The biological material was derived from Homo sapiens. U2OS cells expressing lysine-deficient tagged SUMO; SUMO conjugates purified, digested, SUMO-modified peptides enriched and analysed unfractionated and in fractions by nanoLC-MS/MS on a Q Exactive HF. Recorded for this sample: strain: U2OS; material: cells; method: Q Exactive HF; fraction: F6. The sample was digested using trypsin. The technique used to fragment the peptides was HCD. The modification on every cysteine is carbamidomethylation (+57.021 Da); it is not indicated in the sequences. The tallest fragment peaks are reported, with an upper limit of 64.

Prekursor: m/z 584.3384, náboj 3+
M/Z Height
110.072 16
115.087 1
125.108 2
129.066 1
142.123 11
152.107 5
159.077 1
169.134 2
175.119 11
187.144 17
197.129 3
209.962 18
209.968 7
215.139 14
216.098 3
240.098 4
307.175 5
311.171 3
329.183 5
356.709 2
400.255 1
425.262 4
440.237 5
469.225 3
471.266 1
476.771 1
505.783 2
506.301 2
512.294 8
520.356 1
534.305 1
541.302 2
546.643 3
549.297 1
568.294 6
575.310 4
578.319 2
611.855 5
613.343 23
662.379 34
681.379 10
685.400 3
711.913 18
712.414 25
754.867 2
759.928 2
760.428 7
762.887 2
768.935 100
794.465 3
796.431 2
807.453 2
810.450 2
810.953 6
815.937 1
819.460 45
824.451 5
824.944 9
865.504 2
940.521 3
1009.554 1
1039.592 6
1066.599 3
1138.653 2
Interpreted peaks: 110.072 (immonium H); 159.077 (int. TG); 175.119 (y1+); 187.144 (a2+); 197.129 (b2-H2O+); 215.139 (b2+); 216.098 (int. TN); 307.175 (y5++); 311.171 (b3-H2O+); 329.183 (b3+); 356.709 (y6++); 425.262 (y3+); 471.266 (int. NVTR); 512.294 (y4+); 546.643 (y15+++); 611.855 (y11++); 613.343 (y5+); 662.379 (y12++); 685.400 (b6+); 711.913 (y13++); 712.414 (y6+); 759.928 (y14-H2O++); 760.428 (y14-NH3++); 768.935 (y14++); 810.450 (y15-H2O++); 810.953 (y15-NH3++); 819.460 (y15++); 940.521 (b9+); 1039.592 (b10+); 1066.599 (y10+); 1138.653 (b11+)
Ranked matches:
1. LTNVTRPTGVVTSLHR, 99%
Modifications: none; Molecular formula: C75H131N25O23; Calculated mass: 1749.9850 Da; Bonds covered: 12 of 15; Protein's organism: Homo sapiens; Order not shown by the fragments: P7-G9, L14-H15